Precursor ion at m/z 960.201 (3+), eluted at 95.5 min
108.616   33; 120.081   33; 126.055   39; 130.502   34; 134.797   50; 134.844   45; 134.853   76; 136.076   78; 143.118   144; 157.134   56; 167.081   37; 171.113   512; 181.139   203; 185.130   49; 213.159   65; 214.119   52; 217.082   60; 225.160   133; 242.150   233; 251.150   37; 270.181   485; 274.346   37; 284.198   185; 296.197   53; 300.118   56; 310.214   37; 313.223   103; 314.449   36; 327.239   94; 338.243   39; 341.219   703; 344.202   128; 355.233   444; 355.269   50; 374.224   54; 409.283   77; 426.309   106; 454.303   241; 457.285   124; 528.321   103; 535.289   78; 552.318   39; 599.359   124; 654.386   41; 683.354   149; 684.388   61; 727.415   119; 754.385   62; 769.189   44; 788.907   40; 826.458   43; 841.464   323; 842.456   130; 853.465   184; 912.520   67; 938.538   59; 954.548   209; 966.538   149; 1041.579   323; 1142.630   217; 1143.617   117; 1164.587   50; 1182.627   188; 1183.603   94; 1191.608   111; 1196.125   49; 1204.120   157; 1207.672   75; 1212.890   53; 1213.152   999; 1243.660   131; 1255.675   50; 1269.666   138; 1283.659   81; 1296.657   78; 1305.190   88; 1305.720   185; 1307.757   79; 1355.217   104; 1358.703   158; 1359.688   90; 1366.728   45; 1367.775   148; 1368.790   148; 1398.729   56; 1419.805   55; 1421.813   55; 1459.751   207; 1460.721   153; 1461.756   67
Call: VAVAIPNR(+6)PPDAVLTDTTSLNQAALYR(+6) (99%)
Modified residues: a heavy SILAC label on R8 and a heavy SILAC label on R27
Monoisotopic mass: 2877.5751 Da
Matched intensity: 61%
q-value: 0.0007
Protein: Peroxisomal multifunctional enzyme type 2 (HSD17B4, P51659)
Species: Homo sapiens
Observed mass: 2877.581 Da
Stretches of unproven order: V1-A2, P6-L14
Annotation: 1213.152 y22²⁺ | 341.219 b4 | 171.113 b2 | 270.181 b3 | 355.233 int AVAI | 1041.579 y9 | 841.464 y7 | 454.303 b5 | 242.150 int AVA | 1142.630 y10 | 954.548 y8 | 1459.751 y13 | 181.139 y1 | 284.198 int VAI | 1358.703 y12 | 683.354 int PNR(+6)PPD | 143.118 a2 | 1243.660 y11 | 344.202 y2 | 599.359 y5 | 457.285 y3 | 727.415 y6 | 426.309 a5 | 313.223 a4 | 528.321 y4 | 136.076 immonium Y | 213.159 int VL | 217.082 int TD | 157.134 int AI-CO | 374.224 int PNR(+6) | 185.130 int AI

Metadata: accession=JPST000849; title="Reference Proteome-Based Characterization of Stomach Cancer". Derived from Homo sapiens. Recorded for this sample: strain: SNU-1; material: cells; health: stomach cancer; fraction: fraction 7. Protein cleavage by trypsin. These are HCD spectra acquired on Q Exactive.